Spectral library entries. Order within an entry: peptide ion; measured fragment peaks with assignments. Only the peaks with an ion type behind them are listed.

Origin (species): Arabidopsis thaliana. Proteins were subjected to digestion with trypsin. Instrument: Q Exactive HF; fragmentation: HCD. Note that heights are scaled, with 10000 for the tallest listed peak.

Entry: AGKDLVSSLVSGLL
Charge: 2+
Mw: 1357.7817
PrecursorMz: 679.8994
x: [132.102, 226.119, 244.130, 245.186, 257.162, 258.145, 270.146, 288.156, 300.192, 328.189, 354.176, 357.215, 372.188, 387.221, 427.245, 457.278, 485.274, 556.348, 584.341, 671.373, 740.397, 758.402, 853.475, 871.492, 1096.588, 1114.604]
y: [6003, 4215, 3533, 7851, 1656, 8755, 4164, 1951, 1008, 2990, 3277, 2970, 6629, 2726, 1437, 1457, 5520, 1541, 10000, 1983, 4207, 8039, 2951, 9471, 3027, 4446]
assignment: ["y1", "int. VSG-H2O", "int. VSG", "y2", "b3", "int. SGL", "int. SSL-H2O", "int. SSL", "int. LVS", "int. DLV", "b4-H2O", "int. KDL", "b4", "int. LVSS", "b9-H2O 2+", "a5", "b5", "a6", "b6", "b7", "b8-H2O", "b8", "b9-H2O", "b9", "b12-H2O", "b12"]
Probability: 99%

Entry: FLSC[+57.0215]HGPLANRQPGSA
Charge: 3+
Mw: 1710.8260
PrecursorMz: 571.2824
x: [120.081, 155.081, 177.086, 195.088, 201.124, 233.165, 261.161, 331.163, 385.130, 442.153, 602.814, 691.351, 729.372, 800.398, 1010.546, 1067.569]
y: [10000, 407, 417, 1271, 529, 5527, 511, 708, 659, 518, 763, 513, 574, 637, 2035, 2976]
assignment: ["imm F", "int. GP", "y2", "int. HG", "int. LS", "a2", "b2", "y4", "int. SC[+57.0215]H", "int. SC[+57.0215]HG", "y12 2+", "b12 2+", "y7", "y8", "y10", "y11"]
Probability: 99%

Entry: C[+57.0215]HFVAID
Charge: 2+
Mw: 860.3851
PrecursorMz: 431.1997
x: [120.081, 134.045, 298.097, 445.164, 544.237, 615.275]
y: [5869, 5151, 10000, 8613, 4771, 3459]
assignment: ["imm F", "y1", "b2", "b3", "b4", "b5"]
Probability: 98%

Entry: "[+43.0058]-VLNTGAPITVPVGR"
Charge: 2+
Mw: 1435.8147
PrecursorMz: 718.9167
x: [143.082, 175.119, 232.140, 255.109, 256.167, 273.119, 294.182, 312.192, 329.183, 344.157, 411.233, 419.763, 428.262, 453.246, 471.257, 510.267, 527.330, 628.379, 838.515, 909.552, 966.570, 1067.620, 1181.664]
y: [2306, 991, 241, 756, 1489, 690, 1088, 746, 669, 316, 1397, 741, 6276, 394, 259, 1651, 827, 1847, 10000, 890, 2612, 1229, 380]
assignment: ["b1", "y1", "y2", "int. NTG-H2O", "b2", "int. NTG", "int. PIT-H2O", "int. PIT", "int. LNT", "int. NTGA", "y4-NH3", "y8 2+", "y4", "b4-H2O", "b4", "b5-H2O", "y5", "y6", "y8", "y9", "y10", "y11", "y12"]
Probability: 90%